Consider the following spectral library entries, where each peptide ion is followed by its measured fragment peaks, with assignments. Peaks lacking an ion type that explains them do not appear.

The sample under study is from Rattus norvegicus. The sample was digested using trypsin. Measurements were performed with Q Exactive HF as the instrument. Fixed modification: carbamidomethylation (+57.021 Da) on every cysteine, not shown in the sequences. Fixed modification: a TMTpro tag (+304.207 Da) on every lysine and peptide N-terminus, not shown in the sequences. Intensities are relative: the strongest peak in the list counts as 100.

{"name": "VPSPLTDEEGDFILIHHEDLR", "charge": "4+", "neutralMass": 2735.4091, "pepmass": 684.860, "mz_array": [110.0712, 120.0808, 175.1189, 183.1491, 211.1441, 215.1390, 217.0819, 245.0769, 288.2031, 305.2145, 376.2880, 403.6989, 404.2829, 427.2190, 501.3351, 519.1948, 532.2729, 560.3725, 570.3571, 588.3679, 667.4100, 669.3320, 798.5049, 806.3901, 899.5519, 919.4773, 1032.5592, 1145.6440, 1292.7126, 1464.7617, 1593.8025, 1722.8429, 1938.9189], "intensity_array": [24, 28, 15, 14, 7, 12, 13, 6, 60, 12, 10, 7, 73, 5, 5, 8, 8, 8, 72, 100, 8, 37, 16, 72, 6, 40, 55, 20, 19, 23, 11, 10, 18], "label": ["imm. H", "imm. F", "y1", "PL-CO internal", "PL internal", "LT internal", "TD internal", "DE internal", "y2", "tag ion", "a1", "y6(2+)", "b1", "PLTD internal", "b2", "HHED internal", "y4", "a3", "b3-H2O", "b3", "b4-H2O", "y5", "b5", "y6", "b6", "y7", "y8", "y9", "y10", "y12", "y13", "y14", "y16"]}
Estimated probability: 0.99

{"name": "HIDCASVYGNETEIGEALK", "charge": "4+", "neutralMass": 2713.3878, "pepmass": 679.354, "mz_array": [136.0756, 159.0762, 171.1126, 172.0715, 187.0711, 213.0868, 231.0974, 244.0926, 258.1083, 300.1552, 301.1140, 305.2142, 335.1348, 442.2730, 451.3195, 464.1771, 555.3569, 564.4036, 635.4407, 670.3836, 764.4830, 802.4197, 803.4914, 821.5043, 830.4139, 873.4561, 901.4511, 934.5888, 960.4875, 970.4724, 988.4831, 1059.5562, 1069.5413, 1087.5518, 1222.6191, 1250.6146, 1307.6362, 1393.6836, 1421.6783, 1522.7263, 1533.7047, 1550.7214, 1633.7549, 1651.7688, 1762.7968, 1780.8105], "intensity_array": [15, 3, 4, 5, 12, 8, 6, 5, 9, 5, 3, 6, 6, 14, 100, 5, 9, 68, 36, 23, 13, 7, 4, 48, 22, 4, 41, 7, 7, 92, 69, 19, 92, 67, 9, 46, 41, 7, 34, 4, 4, 60, 37, 15, 21, 17], "label": ["imm. Y", "AS internal", "IG internal", "GN internal", "GE internal", "ET-H2O internal", "ET internal", "NE internal", "GEA internal", "EIG internal", "GNE internal", "tag ion", "YGN internal", "b1", "y1", "YGNE internal", "b2", "y2", "y3", "b3", "y4", "a4", "y5-H2O", "y5", "b4", "a5", "b5", "y6", "a6", "b6-H2O", "b6", "a7", "b7-H2O", "b7", "a8", "b8", "b9", "a10", "b10", "a11", "b11-NH3", "b11", "b12-H2O", "b12", "b13-H2O", "b13"]}
Estimated probability: 0.99

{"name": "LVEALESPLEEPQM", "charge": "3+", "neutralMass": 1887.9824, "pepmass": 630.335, "mz_array": [150.0584, 157.0973, 167.0816, 183.1492, 185.0920, 198.1237, 199.0714, 211.1442, 215.1391, 217.0819, 226.1188, 241.0821, 243.1341, 259.0927, 260.1065, 261.0906, 278.1168, 280.1659, 298.1768, 305.2147, 340.1869, 358.1434, 375.1697, 390.3040, 418.2988, 427.2189, 469.2294, 517.3672, 618.4144, 646.4101, 689.4526, 694.3408, 699.4369, 717.4471, 802.5362, 830.5307, 843.3912, 959.5743, 1028.5966, 1046.6063, 1125.6497], "intensity_array": [13, 3, 2, 11, 3, 4, 3, 10, 2, 2, 21, 2, 6, 4, 6, 6, 5, 2, 4, 5, 13, 12, 23, 4, 22, 5, 15, 27, 3, 64, 5, 2, 2, 100, 3, 31, 3, 17, 11, 12, 3], "label": ["y1", "SP-CO internal", "SP-H2O internal", "PL-CO internal", "SP internal", "PQ-CO internal", "ES-H2O internal", "PL internal", "LE-CO internal", "ES internal", "PQ internal", "EE-H2O internal", "LE internal", "EE internal", "y2-H2O", "y2-NH3", "y2", "SPL-H2O internal", "SPL internal", "tag ion", "PLE internal", "y3-NH3", "y3", "a1", "b1", "LESP internal", "PLEE internal", "b2", "a3", "b3", "a4", "PLEEPQ internal", "b4-H2O", "b4", "a5", "b5", "y7", "b6", "b7-H2O", "b7", "b8-H2O"]}
Estimated probability: 0.99

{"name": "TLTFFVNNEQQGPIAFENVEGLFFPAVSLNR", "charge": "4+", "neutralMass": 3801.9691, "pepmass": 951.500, "mz_array": [120.0808, 169.0972, 175.1189, 214.1185, 244.0931, 268.1653, 277.1172, 358.1360, 406.2619, 489.2781, 519.3462, 588.3455, 602.3829, 620.3943, 659.3840, 749.4526, 756.4359, 767.4625, 885.4868, 903.5049, 914.5314, 1013.6033, 1050.5739, 1127.6454, 1163.6592, 1220.6801, 1224.6564, 1241.6837, 1353.7006, 1370.7275, 1481.7612, 1498.7863, 1562.8341, 1609.8206, 1626.8414, 1666.8405, 1683.8660, 1947.0148], "intensity_array": [64, 5, 8, 5, 6, 5, 5, 6, 5, 13, 7, 6, 6, 16, 6, 15, 100, 48, 5, 56, 60, 42, 58, 15, 7, 40, 5, 10, 10, 25, 7, 7, 7, 9, 5, 16, 20, 6], "label": ["imm. F", "PA internal", "y1", "VN internal", "NE internal", "GPI internal", "FE internal", "NNE internal", "b1", "y4", "b2", "y5", "b3-H2O", "b3", "y6", "b4-H2O", "y7", "b4", "y8-H2O", "y8", "b5", "b6", "y9", "b7", "y10", "y11", "b8-NH3", "b8", "b9-NH3", "b9", "b10-NH3", "b10", "y14", "b11-NH3", "b11", "b12-NH3", "b12", "b15-H2O"]}
Estimated probability: 0.99

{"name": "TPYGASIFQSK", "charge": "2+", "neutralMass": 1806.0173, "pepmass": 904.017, "mz_array": [120.0807, 136.0755, 305.2143, 378.2670, 389.1816, 406.2620, 451.3197, 476.2140, 538.3520, 638.3834, 649.3837, 666.3768, 666.4114, 723.3992, 766.4419, 794.4357, 813.4785, 863.4579, 881.4677, 926.5626, 966.5591, 976.5418, 994.5529, 1013.5953, 1084.6313, 1141.6467, 1269.6799, 1304.7192, 1356.7104, 1383.7584, 1401.7701, 1807.0239], "intensity_array": [3, 4, 19, 13, 5, 75, 21, 4, 29, 6, 4, 8, 14, 8, 4, 12, 41, 4, 19, 10, 4, 8, 13, 19, 6, 25, 11, 6, 4, 3, 75, 100], "label": ["imm. F", "imm. Y", "tag ion", "a1", "PYGA internal", "b1", "y1", "PYGAS internal", "y2", "a3", "y3-NH3", "b3", "y3", "b4", "a5", "b5", "y4", "b6-H2O", "b6", "y5", "a7", "b7-H2O", "b7", "y6", "y7", "y8", "b9", "y9", "b10", "y10-H2O", "y10", "p"]}
Estimated probability: 0.99